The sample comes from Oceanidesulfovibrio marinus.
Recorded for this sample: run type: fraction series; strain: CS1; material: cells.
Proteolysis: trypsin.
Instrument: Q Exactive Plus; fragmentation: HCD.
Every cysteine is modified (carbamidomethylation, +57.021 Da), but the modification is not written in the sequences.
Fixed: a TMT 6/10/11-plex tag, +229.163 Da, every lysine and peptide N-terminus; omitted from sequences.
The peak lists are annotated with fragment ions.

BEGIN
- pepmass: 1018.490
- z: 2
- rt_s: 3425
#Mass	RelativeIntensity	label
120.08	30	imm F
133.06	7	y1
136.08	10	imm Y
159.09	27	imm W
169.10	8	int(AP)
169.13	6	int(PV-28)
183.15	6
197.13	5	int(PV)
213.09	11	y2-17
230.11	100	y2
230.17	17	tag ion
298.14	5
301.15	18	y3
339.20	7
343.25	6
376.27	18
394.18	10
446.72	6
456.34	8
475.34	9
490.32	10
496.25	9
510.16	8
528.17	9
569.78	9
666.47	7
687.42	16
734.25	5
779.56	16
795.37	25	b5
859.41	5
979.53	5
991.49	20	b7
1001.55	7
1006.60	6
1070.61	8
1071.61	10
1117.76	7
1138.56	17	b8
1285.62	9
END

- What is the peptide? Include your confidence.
  YESGEPVFFYTWAPN [0.99]

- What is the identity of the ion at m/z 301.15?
  m/z 301.15 is y3: the last 3 residues (APN), charge 1+.

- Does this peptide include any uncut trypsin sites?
  Missed sites: 0.

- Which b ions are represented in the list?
  b5, b7 and b8.

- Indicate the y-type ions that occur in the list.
  y1, y2 and y3.